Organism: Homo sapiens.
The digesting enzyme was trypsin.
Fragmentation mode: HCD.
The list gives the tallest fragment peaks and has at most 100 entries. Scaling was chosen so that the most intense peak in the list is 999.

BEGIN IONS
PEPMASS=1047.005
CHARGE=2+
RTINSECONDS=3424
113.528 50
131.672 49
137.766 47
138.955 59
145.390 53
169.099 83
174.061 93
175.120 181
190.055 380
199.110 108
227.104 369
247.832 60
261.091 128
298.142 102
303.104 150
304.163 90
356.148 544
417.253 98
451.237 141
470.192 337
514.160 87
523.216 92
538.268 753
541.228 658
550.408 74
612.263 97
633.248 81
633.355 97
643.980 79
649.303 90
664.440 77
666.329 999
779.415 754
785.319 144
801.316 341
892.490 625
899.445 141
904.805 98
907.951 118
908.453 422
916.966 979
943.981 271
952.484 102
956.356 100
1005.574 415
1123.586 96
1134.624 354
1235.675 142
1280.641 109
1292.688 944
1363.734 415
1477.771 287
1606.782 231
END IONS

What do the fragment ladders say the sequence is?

A neutral mass of 2091.995 Da follows from the precursor at m/z 1047.005 with charge 2+.

Here is the y series, read from the C-terminus and starting from water plus a proton (19.018):
y1 175.120: +156.102 = R
y2 304.163: +129.043 = E
y3 451.237: +147.074 = F
y4 538.268: +87.031 = S
y5 666.329: +128.061 = Q
y6 779.415: +113.086 = L/I
y7 892.490: +113.075 = L/I
y8 1005.574: +113.084 = L/I
y9 1134.624: +129.050 = E
y10 1235.675: +101.051 = T
y11 1292.688: +57.013 = G
y12 1363.734: +71.046 = A
y13 1477.771: +114.037 = N
Step from the last y ion to MH+: 615.23 = a stretch of undetermined residues

b ladder (N-terminus first), start = proton (1.007):
b1 190.055: +189.048 = M(+15.99) with the terminal +42.01
b2 261.091: +71.036 = A
b? 801.316: +540.225 = a stretch of undetermined residues

The complement of y 1477.771 lies 355.15 from b 261.091: a stretch of undetermined residues

Putting the steps together: [Acetyl]-M[Oxidation]A(355.15 Da)NAGTELLLQSFER. This is not a full sequence. Read L as L or I.

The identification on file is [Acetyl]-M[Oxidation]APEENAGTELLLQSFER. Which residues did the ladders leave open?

PEE accounts for the 355.15 gap (calc. 355.138).
Whole peptide: calculated 2091.978 Da, measured 2091.995.

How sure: almost certain
Matched peaks:
666.33: y5+
916.97: y16++
1292.69: y11+
779.42: y6+
538.27: y4+
541.23: int(PEENA)
892.49: y7+
356.15: int(PEE)
908.45: y16-NH3++
1005.57: y8+
1363.73: y12+
190.06: b1+
227.10: int(PE)
1134.62: y9+
801.32: b7+
470.19: int(PEEN)
1477.77: y13+
943.98: y17-NH3++
175.12: y1+
1235.68: y10+
451.24: y3+
261.09: b2+
907.95: y16-H2O++
199.11: int(PE-CO)
952.48: y17++
298.14: int(APE)
649.30: y5-NH3+
304.16: y2+
169.10: int(AP)